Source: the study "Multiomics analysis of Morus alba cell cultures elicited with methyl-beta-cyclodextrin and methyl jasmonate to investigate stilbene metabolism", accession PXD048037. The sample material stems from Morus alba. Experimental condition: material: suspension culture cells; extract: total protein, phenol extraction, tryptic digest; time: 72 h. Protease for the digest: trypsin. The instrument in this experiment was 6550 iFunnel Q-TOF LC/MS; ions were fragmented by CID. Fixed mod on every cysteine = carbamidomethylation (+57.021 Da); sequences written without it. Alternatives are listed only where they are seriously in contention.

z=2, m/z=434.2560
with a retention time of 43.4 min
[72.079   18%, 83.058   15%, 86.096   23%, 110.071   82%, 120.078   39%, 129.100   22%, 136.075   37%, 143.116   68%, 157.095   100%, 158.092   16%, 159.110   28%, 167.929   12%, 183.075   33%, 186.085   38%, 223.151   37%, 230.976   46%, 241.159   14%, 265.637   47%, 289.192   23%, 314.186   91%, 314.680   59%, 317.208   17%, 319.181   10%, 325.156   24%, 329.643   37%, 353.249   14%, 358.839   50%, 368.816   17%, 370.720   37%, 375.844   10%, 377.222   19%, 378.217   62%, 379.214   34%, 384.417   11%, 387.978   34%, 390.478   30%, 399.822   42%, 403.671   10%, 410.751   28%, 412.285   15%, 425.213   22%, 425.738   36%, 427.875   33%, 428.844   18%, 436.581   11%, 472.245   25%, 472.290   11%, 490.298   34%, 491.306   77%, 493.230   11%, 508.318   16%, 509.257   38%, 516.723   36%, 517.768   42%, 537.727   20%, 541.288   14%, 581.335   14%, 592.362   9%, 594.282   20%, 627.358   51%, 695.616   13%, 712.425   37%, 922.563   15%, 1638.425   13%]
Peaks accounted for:
y3	377.22
y4	490.30
y5	627.36
y5 2+	314.19
y6 2+	370.72
b2	241.16
b3	378.22
b4	491.31
b5	592.36
y1-NH3	158.09
y4-H2O	472.29
precursor-NH3 2+	425.74
imm V	72.08
imm L/I	86.10
imm H	110.07
Plausible peptides:
  [Formyl]-VLHITTR (probable, 85%)
PTMs: formylation on the N-terminus
Formula: C38H66N12O11
Precursor error: +0.1 ppm
Intensity explained: 29%
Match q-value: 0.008
Precursor neutral mass: 866.497 Da
Order not fixed by the main ion series: T6-R7